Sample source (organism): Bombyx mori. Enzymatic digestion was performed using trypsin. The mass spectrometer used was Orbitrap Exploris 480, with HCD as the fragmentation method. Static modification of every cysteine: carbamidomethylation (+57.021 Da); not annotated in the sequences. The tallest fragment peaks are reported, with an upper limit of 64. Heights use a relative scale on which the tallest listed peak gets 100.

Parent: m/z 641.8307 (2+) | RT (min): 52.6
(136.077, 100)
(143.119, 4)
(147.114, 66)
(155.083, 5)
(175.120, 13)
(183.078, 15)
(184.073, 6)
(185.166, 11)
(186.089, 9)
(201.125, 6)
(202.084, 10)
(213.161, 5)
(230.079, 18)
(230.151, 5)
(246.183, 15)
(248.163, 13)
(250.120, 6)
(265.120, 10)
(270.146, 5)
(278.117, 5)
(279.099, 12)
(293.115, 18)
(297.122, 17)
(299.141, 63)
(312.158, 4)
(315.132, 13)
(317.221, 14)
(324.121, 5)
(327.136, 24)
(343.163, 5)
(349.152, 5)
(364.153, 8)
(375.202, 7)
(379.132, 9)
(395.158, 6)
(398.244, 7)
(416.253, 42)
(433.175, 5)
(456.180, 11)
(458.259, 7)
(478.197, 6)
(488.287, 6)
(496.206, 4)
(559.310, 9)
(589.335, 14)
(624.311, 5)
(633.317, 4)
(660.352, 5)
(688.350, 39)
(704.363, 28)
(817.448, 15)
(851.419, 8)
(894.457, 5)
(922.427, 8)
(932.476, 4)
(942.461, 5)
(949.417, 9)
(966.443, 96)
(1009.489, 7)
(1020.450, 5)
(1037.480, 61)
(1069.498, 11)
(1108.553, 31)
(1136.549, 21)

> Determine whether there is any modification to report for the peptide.
No.

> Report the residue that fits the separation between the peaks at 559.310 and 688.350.
The distance between the peaks is 129.040, which fits the residue mass of glutamate (E), 129.043.

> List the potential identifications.
RMGLTEYDAVK
Chance of being right: 0.99
Runners-up: n/a

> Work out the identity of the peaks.
Y immonium (136.08) | y1 (147.11) | y2 (246.18) | internal EY-CO (265.12) | internal YD (279.10) | internal EY (293.12) | y3 (317.22) | b4 (458.26) | b5 (559.31) | precursor-NH3++ (633.32) | a6 (660.35) | b6 (688.35) | b7 (851.42) | b8-NH3 (949.42) | b8 (966.44) | a9 (1009.49) | b9-NH3 (1020.45) | b9 (1037.48) | y10-H2O (1108.55) | b10 (1136.55)

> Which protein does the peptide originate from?
arginine kinase (AK, K4PWX1), residues 359 to 369; number of other genes with the same peptide: 1.

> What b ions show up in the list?
b4, b5, b6, b7, b8, b9 and b10.

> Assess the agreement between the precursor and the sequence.
Compared with the calculated m/z (641.8266), the error amounts to +6.3 ppm.